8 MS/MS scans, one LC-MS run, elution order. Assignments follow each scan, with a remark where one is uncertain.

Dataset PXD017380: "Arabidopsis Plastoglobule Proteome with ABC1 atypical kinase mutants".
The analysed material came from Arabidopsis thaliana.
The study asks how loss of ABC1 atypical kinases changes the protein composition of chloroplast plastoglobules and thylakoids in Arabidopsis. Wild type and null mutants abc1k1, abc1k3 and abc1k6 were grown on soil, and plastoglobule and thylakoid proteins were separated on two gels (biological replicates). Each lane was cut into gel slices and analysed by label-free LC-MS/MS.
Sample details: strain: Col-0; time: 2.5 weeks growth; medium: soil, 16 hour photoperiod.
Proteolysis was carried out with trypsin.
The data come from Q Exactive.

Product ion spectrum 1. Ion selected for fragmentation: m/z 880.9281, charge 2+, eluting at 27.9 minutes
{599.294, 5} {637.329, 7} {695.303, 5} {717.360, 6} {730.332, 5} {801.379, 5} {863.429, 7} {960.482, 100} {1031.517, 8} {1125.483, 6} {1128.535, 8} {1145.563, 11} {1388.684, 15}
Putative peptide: ADSVSK[+27.9949]NAPPEFQNTK
How sure: doubtful
Other contenders: ADSVS[+27.9949]KNAPPEFQNTK (doubtful)
Too few site-determining ions to place the modification firmly.
Assigned peaks for the leading candidate: 637.329 -> y5 | 730.332 -> b7 | 801.379 -> b8 | 863.429 -> y7 | 960.482 -> y8 | 1031.517 -> y9 | 1128.535 -> y10-NH3 | 1145.563 -> y10 | 1388.684 -> y12

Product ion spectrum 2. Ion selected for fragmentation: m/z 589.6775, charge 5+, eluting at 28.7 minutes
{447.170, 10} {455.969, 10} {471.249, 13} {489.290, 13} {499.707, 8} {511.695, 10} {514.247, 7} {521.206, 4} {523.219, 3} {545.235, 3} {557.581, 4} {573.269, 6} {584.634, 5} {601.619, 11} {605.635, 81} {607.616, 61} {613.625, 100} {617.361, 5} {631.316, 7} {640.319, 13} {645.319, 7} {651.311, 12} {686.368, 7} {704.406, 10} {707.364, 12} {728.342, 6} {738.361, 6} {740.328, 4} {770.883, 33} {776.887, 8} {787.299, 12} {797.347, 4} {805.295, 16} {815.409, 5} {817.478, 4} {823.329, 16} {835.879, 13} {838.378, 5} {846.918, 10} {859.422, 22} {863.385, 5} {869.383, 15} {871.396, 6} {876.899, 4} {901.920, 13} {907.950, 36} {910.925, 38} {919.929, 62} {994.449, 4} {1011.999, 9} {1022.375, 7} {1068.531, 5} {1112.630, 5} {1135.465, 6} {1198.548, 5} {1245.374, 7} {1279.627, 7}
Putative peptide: GGSTGYDNAVALPAGGRGDEEELSKENVK, carrying an aluminium ion in place of three protons (+23.958 Da) at an undetermined site
How sure: tentative
Assigned peaks: 471.249 -> y4-H2O | 523.219 -> b6 | 557.581 -> y15+++ | 613.625 -> y17+++ | 617.361 -> y5 | 651.311 -> y18+++ | 704.406 -> y6 | 805.295 -> b9-H2O | 817.478 -> y7 | 823.329 -> b9 | 835.879 -> y15++ | 871.396 -> y16++ | 910.925 -> y17-H2O++ | 919.929 -> y17++ | 1011.999 -> y19++

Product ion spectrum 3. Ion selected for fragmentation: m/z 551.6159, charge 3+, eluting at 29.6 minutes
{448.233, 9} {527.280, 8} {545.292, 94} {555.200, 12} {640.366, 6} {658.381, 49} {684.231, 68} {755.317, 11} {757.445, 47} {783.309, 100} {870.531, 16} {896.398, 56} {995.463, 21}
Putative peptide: no confident match

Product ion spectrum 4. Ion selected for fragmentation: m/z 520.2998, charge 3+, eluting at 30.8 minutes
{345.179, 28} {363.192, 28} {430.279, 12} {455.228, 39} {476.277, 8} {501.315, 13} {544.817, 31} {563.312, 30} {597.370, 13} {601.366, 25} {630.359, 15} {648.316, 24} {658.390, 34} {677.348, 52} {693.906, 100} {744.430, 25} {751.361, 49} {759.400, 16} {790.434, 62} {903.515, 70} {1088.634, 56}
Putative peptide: ATANIK[+57.0215]LLNSIESK
How sure: fairly confident
Precursor mass error: +3.2 ppm
Assigned peaks: 345.179 -> y3-H2O | 363.192 -> y3 | 476.277 -> y4 | 544.817 -> y9++ | 563.312 -> y5 | 601.366 -> y10++ | 658.390 -> y11++ | 677.348 -> y6 | 693.906 -> y12++ | 744.430 -> y13++ | 790.434 -> y7 | 903.515 -> y8 | 1088.634 -> y9

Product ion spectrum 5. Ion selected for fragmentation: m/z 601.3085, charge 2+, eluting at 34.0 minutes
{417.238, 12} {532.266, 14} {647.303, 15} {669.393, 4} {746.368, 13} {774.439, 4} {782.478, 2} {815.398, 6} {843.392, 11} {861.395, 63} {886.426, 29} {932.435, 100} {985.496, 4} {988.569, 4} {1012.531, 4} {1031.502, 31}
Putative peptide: GLVAS[+27.9949]VDDLER
How sure: fairly confident
Precursor mass error: +3.2 ppm
Assigned peaks: 417.238 -> y3 | 532.266 -> y4 | 647.303 -> y5 | 746.368 -> y6 | 843.392 -> y7-H2O | 861.395 -> y7 | 932.435 -> y8 | 1031.502 -> y9

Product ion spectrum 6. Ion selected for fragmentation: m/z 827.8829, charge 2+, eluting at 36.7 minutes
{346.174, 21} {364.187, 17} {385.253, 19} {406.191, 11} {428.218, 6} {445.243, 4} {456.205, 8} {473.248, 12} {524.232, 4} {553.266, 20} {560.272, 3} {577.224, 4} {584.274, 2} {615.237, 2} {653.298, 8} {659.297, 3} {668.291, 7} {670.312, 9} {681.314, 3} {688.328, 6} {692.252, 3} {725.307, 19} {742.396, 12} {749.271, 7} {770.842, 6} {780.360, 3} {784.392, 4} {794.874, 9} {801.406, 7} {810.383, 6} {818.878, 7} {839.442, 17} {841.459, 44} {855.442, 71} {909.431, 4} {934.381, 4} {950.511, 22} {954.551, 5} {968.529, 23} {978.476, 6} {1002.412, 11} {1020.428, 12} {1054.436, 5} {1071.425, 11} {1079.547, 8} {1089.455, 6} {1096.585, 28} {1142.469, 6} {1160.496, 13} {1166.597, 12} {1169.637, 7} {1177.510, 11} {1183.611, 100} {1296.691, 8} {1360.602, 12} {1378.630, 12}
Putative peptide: LYSIASSAIGDFGDSK with an aluminium ion in place of three protons (+23.958 Da) (unlocalised)
How sure: tentative
Assigned peaks: 346.174 -> b3-H2O | 364.187 -> b3 | 406.191 -> y4 | 553.266 -> y5 | 692.252 -> y6 | 749.271 -> y7 | 818.878 -> precursor-H2O++ | 1002.412 -> y10-H2O | 1020.428 -> y10 | 1089.455 -> y11-H2O | 1160.496 -> y12-H2O | 1360.602 -> y14-H2O | 1378.630 -> y14

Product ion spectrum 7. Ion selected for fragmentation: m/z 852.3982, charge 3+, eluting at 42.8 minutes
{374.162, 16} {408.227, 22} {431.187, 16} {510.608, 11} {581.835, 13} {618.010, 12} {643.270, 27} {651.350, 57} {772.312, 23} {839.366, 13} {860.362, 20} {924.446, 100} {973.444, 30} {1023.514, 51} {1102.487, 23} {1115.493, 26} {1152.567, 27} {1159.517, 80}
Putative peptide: LTYTLDEIEGPFEVASDGSVNFK plus an aluminium ion in place of three protons (+23.958 Da), site not determined
How sure: tentative
Assigned peaks: 408.227 -> y3 | 651.350 -> y6 | 860.362 -> b7 | 924.446 -> y9 | 973.444 -> b8 | 1023.514 -> y10 | 1102.487 -> b9 | 1152.567 -> y11 | 1159.517 -> b10

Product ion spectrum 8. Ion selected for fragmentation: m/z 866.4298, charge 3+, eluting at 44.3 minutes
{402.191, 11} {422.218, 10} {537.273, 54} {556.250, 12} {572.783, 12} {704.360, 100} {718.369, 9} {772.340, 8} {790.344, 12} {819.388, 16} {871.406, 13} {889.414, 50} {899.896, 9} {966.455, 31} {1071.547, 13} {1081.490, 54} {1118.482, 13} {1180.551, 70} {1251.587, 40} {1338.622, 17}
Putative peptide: C[+57.0215]IQTASEVIAALSAVDFDPNATSSK with an M+2 precursor
How sure: fairly confident
Assigned peaks: 704.360 -> y7 | 772.340 -> b7-H2O | 790.344 -> b7 | 819.388 -> y8 | 871.406 -> b8-H2O | 889.414 -> b8 | 966.455 -> y9 | 1081.490 -> y10 | 1180.551 -> y11 | 1251.587 -> y12 | 1338.622 -> y13